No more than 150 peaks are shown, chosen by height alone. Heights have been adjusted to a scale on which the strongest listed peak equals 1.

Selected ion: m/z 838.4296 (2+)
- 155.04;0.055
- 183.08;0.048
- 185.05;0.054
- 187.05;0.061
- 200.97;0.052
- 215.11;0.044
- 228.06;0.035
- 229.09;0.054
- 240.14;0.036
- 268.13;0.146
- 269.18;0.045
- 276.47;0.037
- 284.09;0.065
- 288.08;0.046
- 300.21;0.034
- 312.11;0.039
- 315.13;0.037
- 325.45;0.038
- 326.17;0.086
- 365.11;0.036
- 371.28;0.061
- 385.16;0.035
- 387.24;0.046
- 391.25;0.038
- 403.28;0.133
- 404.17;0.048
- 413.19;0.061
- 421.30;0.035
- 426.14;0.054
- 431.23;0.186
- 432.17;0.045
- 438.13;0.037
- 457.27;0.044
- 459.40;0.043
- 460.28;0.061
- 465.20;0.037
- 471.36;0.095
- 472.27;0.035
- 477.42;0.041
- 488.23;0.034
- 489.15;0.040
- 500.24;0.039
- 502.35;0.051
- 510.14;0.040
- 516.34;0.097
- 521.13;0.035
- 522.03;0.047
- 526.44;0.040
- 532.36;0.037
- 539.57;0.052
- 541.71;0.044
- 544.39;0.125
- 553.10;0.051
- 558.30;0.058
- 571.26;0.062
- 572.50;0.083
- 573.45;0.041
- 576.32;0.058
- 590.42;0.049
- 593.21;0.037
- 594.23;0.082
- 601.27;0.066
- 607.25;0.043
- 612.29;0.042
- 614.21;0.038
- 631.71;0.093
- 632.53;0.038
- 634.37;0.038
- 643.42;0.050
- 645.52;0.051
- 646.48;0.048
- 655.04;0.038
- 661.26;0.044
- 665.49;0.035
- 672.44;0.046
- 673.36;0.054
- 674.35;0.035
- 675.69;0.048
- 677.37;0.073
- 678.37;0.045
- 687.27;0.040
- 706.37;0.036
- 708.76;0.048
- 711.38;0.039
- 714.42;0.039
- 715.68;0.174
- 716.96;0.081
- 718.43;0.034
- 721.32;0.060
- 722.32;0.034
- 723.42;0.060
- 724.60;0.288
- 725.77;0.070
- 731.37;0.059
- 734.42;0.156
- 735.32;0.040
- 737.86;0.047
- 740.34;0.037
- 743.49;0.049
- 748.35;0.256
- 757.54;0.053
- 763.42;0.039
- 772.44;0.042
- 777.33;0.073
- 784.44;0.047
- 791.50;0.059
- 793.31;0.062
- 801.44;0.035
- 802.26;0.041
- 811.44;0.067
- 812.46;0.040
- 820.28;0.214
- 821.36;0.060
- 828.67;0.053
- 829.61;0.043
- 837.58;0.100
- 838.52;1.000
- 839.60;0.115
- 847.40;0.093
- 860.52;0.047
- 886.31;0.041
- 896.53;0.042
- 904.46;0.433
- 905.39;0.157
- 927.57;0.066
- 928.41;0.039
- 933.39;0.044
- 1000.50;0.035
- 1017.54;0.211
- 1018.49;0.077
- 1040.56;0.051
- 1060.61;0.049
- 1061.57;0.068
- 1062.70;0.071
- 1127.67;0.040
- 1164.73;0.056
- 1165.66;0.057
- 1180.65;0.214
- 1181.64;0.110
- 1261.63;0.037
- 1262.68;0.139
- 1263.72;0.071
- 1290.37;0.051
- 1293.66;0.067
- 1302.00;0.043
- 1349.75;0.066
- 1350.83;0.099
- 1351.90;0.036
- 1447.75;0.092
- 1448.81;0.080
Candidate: EVPGLYIGLGTGNEEK
How sure: confident
Elemental formula: C74H118N18O26; Precursor error: -1.1 ppm; Observed mass: 1674.845 Da; Order not fixed by the main ion series: E1-V2, G12-K16
Fragment assignments: y5 at 576.32, y6 at 677.37, y7 at 734.42, y8 at 847.40, y9 at 904.46, y10 at 1017.54, y11 at 1180.65, y12 at 1293.66, y13 at 1350.83, y14 at 1447.75, y14++ at 724.60, b2 at 229.09, b3 at 326.17, b7 at 772.44, y3-H2O at 387.24, y5-H2O at 558.30, y10-NH3 at 1000.50, b4-H2O at 365.11, b8-H2O at 811.44, y7 isotope at 735.32, b8-H2O isotope at 812.46, y9 isotope at 905.39, y10 isotope at 1018.49, y11 isotope at 1181.64, y13 isotope at 1351.90, y14 isotope at 1448.81

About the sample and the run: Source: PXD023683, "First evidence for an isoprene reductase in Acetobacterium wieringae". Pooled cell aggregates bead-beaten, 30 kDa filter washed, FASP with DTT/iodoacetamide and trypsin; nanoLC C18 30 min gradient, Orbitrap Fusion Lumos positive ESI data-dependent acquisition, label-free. Conditions of this sample: organism: enrichment culture (Acetobacterium wieringae and Comamonas sp.); material: cells; medium: H2/bicarbonate minimal medium; treatment: isoprene; time: 10 days. enzyme=trypsin. The mass spectrometer used was Orbitrap Fusion Lumos, with HCD as the fragmentation method. Low-resolution MS/MS; allow 0.5 m/z on fragment masses.